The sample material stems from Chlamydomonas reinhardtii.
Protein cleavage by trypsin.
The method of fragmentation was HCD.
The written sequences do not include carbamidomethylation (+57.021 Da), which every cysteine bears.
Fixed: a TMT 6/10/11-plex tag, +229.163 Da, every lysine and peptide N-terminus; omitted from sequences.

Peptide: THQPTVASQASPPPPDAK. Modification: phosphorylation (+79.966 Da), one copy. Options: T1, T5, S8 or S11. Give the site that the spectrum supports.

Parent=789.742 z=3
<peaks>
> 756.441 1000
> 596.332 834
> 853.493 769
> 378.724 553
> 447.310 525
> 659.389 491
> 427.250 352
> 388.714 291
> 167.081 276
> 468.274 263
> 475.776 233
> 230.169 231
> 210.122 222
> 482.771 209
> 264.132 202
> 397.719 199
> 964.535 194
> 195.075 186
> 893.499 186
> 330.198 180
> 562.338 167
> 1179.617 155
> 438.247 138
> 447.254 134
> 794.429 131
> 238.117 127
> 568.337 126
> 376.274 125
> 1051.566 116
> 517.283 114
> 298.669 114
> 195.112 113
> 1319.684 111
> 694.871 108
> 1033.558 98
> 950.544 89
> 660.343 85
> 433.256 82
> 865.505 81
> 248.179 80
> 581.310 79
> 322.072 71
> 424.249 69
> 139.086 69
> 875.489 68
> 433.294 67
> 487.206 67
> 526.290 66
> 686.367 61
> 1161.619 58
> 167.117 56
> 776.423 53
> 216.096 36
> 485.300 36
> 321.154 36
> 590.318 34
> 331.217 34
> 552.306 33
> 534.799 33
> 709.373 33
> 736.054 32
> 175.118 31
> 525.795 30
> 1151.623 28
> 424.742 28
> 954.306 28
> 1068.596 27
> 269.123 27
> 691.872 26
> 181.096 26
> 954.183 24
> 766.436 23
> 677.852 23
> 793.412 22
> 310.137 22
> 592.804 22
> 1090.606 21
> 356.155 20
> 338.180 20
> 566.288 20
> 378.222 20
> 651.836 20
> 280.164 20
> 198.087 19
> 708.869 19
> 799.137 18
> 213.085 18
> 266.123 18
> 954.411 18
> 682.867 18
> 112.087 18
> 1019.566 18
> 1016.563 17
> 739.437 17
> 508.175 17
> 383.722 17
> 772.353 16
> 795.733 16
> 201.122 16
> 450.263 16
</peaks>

So it is S11: THQPTVASQAS[+79.9663]PPPPDAK. Judged by b8^2 at 526.290, b8 at 1051.566 and b9 at 1179.617, the fit is to S11 and not to S8. The evidence from b5^2 at 397.719, b7^2 at 482.771 and b7 at 964.535 fits S11 and not T5. Localization to S11 is in line with b2 at 468.274, b7^2 at 482.771 and b3 at 596.332; localization to T1 is not.

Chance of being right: 99%
Peaks accounted for: 376.27 y1 | 447.31 y2 | 562.34 y3 | 659.39 y4 | 330.20 y4^2 | 756.44 y5 | 378.72 y5^2 | 853.49 y6 | 427.25 y6^2 | 950.54 y7 | 475.78 y7^2 | 331.22 b1 | 468.27 b2 | 596.33 b3 | 298.67 b3^2 | 794.43 b5 | 397.72 b5^2 | 893.50 b6 | 447.25 b6^2 | 964.54 b7 | 482.77 b7^2 | 1051.57 b8 | 526.29 b8^2 | 1179.62 b9 | 590.32 b9^2 | 1019.57 y8-H3PO4 | 1090.61 y9-H3PO4 | 450.26 b2-H2O | 776.42 b5-H2O | 388.71 b5-H2O^2 | 875.49 b6-H2O | 438.25 b6-H2O^2 | 1033.56 b8-H2O | 517.28 b8-H2O^2 | 1161.62 b9-H2O | 581.31 b9-H2O^2 | 1319.68 b11-H3PO4 | 660.34 b11-H3PO4^2 | 708.87 b12-H3PO4^2 | 568.34 a3 | 766.44 a5 | 865.51 a6 | 1151.62 a9 | 167.12 int(PP-CO) | 195.11 int(PP) | 198.09 int(SQ-H2O) | 201.12 int(TV) | 213.09 int(PD) | 216.10 int(SQ) | 266.12 int(HQ) | 310.14 int(PPD) | 230.17 whole tag | 709.37 b12-H3PO4^2+i